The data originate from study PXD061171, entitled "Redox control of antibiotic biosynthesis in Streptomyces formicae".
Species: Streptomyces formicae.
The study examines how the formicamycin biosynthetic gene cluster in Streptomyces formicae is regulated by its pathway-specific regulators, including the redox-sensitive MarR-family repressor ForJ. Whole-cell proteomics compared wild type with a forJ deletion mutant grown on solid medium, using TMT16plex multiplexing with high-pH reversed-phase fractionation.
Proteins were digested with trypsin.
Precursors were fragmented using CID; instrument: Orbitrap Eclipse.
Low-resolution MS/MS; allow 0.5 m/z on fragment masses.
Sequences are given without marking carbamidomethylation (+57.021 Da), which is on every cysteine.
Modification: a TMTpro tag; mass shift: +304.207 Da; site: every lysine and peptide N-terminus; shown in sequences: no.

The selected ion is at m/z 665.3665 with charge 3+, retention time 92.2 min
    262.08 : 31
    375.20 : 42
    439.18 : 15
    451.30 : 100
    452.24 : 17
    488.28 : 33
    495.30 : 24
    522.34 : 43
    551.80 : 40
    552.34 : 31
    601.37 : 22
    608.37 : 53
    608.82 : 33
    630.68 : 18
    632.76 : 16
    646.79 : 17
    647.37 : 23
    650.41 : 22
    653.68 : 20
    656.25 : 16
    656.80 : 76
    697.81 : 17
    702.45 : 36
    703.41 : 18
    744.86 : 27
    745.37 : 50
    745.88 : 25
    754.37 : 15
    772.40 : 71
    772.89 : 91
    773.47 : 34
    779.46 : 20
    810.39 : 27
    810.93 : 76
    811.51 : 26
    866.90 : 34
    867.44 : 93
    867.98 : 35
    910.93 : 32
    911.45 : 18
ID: SATLAEGDGWTLLISR
Confidence in the match: 0.90
Also possible: nothing close
Intensity explained: 33% | Stretches of unproven order: S1-W10
Annotation: 867.44 = b(14)^2+; 810.93 = b(13)^2+; 375.20 = y(3); 702.45 = y(6); 488.28 = y(4); 910.93 = b(15)^2+; 262.08 = y(2); 744.86 = b(12)-18^2+; 601.37 = y(5); 650.41 = y(12)-18^2+; 703.41 = y(6) iso1; 697.81 = b(11)^2+; 646.79 = b(10)^2+; 754.37 = b(12)^2+